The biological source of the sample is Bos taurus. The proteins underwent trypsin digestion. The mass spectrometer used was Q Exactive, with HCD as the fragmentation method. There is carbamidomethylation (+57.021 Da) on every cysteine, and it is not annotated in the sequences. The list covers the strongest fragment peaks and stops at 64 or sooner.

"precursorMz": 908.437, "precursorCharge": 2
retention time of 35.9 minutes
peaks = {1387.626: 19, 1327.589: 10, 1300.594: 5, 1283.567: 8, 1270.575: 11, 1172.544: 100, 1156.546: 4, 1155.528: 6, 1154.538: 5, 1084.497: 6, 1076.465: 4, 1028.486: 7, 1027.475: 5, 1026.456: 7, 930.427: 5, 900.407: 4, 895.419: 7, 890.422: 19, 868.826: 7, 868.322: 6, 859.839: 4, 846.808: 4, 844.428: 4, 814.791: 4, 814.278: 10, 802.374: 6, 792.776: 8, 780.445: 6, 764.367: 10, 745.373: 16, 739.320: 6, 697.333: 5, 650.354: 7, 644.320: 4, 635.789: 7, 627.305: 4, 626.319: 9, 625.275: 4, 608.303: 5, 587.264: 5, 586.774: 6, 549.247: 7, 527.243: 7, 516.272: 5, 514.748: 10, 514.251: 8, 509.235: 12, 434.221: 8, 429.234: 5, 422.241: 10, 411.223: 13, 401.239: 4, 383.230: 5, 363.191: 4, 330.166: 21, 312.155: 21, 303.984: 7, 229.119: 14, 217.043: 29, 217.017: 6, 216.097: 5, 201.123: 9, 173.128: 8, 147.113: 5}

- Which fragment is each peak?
  147.11 y1
363.19 y3
434.22 y4
549.25 y5
745.37 y7
1172.54 y11
586.77 y11^2
1300.59 y12
1387.63 y13
229.12 b2
330.17 b3
429.23 b4
516.27 b5
644.32 b6
1154.54 y11-H2O
1155.53 y11-NH3
1283.57 y12-NH3
312.16 b3-H2O
411.22 b4-H2O
626.32 b6-H2O
627.31 b6-NH3
201.12 a2
401.24 a4
216.10 internal SQ

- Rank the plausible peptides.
  VETVSQPSENPVDATDK (99%)